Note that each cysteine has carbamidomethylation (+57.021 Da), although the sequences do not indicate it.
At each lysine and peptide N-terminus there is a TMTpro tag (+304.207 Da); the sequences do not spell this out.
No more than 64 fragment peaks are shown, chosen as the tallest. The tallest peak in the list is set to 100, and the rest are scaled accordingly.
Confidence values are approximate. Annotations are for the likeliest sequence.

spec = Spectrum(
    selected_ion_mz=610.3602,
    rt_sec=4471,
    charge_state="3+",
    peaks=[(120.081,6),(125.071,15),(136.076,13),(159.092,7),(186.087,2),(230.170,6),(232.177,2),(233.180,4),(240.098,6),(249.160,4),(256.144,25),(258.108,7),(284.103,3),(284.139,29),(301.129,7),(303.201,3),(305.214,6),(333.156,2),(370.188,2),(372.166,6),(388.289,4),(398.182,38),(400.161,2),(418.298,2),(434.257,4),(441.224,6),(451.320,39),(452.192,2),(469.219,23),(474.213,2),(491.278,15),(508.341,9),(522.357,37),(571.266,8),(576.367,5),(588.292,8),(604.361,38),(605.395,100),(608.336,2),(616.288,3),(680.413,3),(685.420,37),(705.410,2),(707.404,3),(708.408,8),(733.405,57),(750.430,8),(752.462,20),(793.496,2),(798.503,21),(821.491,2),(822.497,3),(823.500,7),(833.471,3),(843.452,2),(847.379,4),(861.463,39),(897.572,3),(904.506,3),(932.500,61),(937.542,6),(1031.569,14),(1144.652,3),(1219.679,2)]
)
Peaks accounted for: b6 932.500; b4 733.405; b5 861.463; y1 451.320; b3 604.361; y2 522.357; y3 685.420; y4 798.503; b2 491.278; b7 1031.569; imm. Y 136.076; int. EQ 258.108; whole tag 305.214; int. EQ-H2O 240.098; a3 576.367; b1 434.257; a6 904.506; b8 1144.652; y5 897.572; a5 833.471; b5-H2O 843.452; a4 705.410
Ranked matches: {"EGLEQAVLYAK": 0.99}
Elemental formula: C71[13C]14H139N15[15N]4O24
Intensity explained: 51%
Bond coverage: 10 of 10
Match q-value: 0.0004
Measured neutral mass: 1828.059 Da
Residues the ladder does not order: none

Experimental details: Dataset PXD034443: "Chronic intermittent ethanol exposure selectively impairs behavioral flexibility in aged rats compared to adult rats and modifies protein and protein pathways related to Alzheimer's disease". Sample origin: Rattus norvegicus. The sample: material: hippocampus; time: aged (70 weeks old at start); tmt mix: ethanol gavage and water gavage rats; fraction: 2. Proteolytic enzyme: trypsin. Instrument used: Q Exactive HF.